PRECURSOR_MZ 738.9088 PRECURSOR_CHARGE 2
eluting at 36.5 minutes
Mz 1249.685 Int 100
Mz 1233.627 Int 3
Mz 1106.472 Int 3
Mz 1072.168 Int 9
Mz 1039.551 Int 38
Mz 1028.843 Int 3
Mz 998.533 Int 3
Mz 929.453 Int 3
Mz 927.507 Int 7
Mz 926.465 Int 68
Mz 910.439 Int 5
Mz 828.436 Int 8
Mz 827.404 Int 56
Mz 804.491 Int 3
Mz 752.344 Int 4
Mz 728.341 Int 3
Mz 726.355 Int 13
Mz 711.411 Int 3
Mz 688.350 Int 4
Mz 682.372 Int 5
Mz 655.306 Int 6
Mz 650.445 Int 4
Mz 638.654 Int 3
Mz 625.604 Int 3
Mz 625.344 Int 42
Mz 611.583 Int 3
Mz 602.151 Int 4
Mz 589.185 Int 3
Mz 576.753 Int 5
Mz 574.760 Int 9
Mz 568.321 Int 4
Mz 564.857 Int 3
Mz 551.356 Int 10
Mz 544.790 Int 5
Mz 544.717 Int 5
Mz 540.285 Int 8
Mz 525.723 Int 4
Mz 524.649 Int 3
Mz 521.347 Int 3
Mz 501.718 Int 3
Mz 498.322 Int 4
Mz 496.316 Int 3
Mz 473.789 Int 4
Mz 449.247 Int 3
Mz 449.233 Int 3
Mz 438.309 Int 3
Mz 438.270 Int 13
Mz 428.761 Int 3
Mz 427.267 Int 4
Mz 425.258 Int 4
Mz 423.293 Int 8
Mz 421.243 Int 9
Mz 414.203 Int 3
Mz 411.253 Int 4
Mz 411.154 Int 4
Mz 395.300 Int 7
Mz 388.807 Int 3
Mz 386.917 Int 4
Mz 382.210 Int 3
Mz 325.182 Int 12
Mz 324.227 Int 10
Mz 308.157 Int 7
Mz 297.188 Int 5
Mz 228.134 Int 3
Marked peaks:
| m/z | ion |
|---|---|
| 425.258 | y(3)+ |
| 540.285 | y(4)+ |
| 655.306 | y(5)+ |
| 726.355 | y(6)+ |
| 827.404 | y(7)+ |
| 414.203 | y(7)++ |
| 926.465 | y(8)+ |
| 1039.551 | y(9)+ |
| 1249.685 | y(11)+ |
| 625.344 | y(11)++ |
| 682.372 | y(12)++ |
| 228.134 | b(2)+ |
| 325.182 | b(3)+ |
| 438.270 | b(4)+ |
| 551.356 | b(5)+ |
| 308.157 | b(3)-NH3+ |
| 421.243 | b(4)-NH3+ |
| 804.491 | b(8)-H2O+ |
| 297.188 | a(3)+ |
| 324.227 | internal PLI |
| 423.293 | internal PLIV |
Rank 1: INPLIVTADDHLR, very strong
Precursor error: -4.5 ppm; Share of listed intensity explained: 71%; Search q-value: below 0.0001; From protein: Succinate--CoA ligase [ADP-forming] subunit beta (sucC, B8GYZ1); Protein positions: 208-220; Observed mass: 1475.803 Da; Peptide ends: one end was not made by the enzyme

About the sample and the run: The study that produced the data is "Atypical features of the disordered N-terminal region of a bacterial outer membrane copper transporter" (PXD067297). Origin (species): Caulobacter vibrioides NA1000. Proteins were cut into peptides with trypsin. Spectra from timsTOF Pro.